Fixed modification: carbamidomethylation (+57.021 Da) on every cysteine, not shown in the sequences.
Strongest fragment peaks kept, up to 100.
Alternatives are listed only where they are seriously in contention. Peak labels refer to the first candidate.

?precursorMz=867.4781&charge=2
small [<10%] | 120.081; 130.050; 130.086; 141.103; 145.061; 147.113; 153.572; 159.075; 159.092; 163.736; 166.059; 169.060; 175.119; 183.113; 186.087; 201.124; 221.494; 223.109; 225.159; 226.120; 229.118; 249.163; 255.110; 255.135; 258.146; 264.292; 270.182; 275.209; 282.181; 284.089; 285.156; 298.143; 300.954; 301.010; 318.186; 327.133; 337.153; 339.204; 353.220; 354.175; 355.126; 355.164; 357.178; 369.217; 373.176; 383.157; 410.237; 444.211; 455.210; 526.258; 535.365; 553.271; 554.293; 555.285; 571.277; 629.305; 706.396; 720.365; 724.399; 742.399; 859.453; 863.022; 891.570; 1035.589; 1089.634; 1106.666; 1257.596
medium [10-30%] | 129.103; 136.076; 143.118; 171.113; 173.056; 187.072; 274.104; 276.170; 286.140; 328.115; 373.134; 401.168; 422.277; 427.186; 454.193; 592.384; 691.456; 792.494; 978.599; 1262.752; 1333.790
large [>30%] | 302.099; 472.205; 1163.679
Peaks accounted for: 120.081 [immonium F] | 129.103 [y1-18] | 130.086 [y1-17] | 143.118 [internal VA-28] | 145.061 [a2] | 147.113 [y1] | 159.075 [internal GE-28] | 169.060 [internal GE-18] | 171.113 [internal VA] | 173.056 [b2] | 183.113 [internal VT-18] | 186.087 [internal GQ] | 187.072 [internal GE] | 201.124 [internal VT] | 229.118 [internal EV] | 258.146 [internal TVG] | 270.182 [internal VAV] | 274.104 [a3] | 275.209 [y2] | 276.170 [internal FK] | 284.089 [b3-18] | 285.156 [internal VGQ] | 286.140 [internal GEV] | 302.099 [b3] | 357.178 [internal GEVA] | 373.176 [a4] | 383.157 [b4-18] | 401.168 [b4] | 422.277 [y3] | 444.211 [a5] | 454.193 [b5-18] | 472.205 [b5] | 535.365 [y4] | 553.271 [b6-18] | 571.277 [b6] | 592.384 [y5] | 691.456 [y6] | 792.494 [y7] | 891.570 [y8] | 978.599 [y9] | 1089.634 [y10-17] | 1106.666 [y10] | 1163.679 [y11] | 1262.752 [y12] | 1333.790 [y13]
Interpretation: DGEVAVGQSVTVGIFKK
Est. probability: 0.99
Formula: C77H128N20O25; Calculated monoisotopic mass: 1732.9359 Da; Precursor error: +3.3 ppm; Bonds covered: 15 of 16; Source protein: Large ribosomal subunit protein uL3 (rplC, A0A0K2G9U3); Residues: 85-101; Taxon: Nitrospira moscoviensis; Observed mass: 1732.942 Da; Order not fixed by the main ion series: D1-G2

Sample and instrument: The sample was obtained from Nitrospira moscoviensis. The sample: strain: M-1; genome: NZ_CP011801.1; material: cells; medium: NOB mineral salts medium with nitrite; setting: membrane bioreactor, steady state; extract: membrane protein fraction (DDM solubilised). Cleaved with trypsin. Instrument: Q Exactive.